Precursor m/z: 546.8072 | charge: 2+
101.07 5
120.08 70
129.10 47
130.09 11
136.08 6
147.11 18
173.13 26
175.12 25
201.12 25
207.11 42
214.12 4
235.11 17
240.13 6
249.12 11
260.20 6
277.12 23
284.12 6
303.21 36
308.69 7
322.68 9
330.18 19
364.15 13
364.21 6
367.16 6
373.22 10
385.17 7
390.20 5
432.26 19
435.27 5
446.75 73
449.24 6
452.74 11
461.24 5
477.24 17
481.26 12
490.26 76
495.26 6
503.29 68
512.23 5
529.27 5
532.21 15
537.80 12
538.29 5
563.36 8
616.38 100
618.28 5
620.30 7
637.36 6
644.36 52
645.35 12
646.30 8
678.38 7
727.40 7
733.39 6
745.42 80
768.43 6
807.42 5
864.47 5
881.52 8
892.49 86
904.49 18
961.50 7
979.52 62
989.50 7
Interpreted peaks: 175.12 [y1 +R], 303.21 [y2 +K], 432.26 [y3 +E], 503.29 [y4 +A], 616.38 [y5 +L], 308.69 [y5++], 745.42 [y6 +E], 373.22 [y6++], 892.49 [y7 +F], 446.75 [y7++], 979.52 [y8 +S], 490.26 [y8++], 201.12 [b2 +LS], 477.24 [b4 +FE], 364.21 [y6-H2O++], 961.50 [y8-H2O], 481.26 [y8-H2O++], 330.18 [b3-H2O], 173.13 [a2], 449.24 [a4], 537.80 [prec-H2O++], 538.29 [prec-NH3++], 249.12 [int(FE-CO)], 277.12 [int(FE)], 390.20 [int(FEL)], 461.24 [int(FELA)], 120.08 [imm F]
Ranked matches:
#1 LSFELAEKR 0.99
Formula: C49H81N13O15
Likely interfering peptide: SFEKQLPEDKFLR, 3+, precursor 546.29. Ions: 235.11 [b2], 364.15 [b3], 435.27 [y3], 563.36 [y4], 620.30 [b5], 733.39 [b6], 904.49 [y7]

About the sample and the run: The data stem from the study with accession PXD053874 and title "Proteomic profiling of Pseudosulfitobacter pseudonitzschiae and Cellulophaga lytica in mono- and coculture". The study covers Cellulophaga lytica and Pseudosulfitobacter pseudonitzschiae. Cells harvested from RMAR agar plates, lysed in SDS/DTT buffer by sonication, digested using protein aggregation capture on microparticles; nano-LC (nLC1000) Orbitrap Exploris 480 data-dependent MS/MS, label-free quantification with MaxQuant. Digest: trypsin. Fragment spectra were generated by HCD and measured on Orbitrap Exploris 480.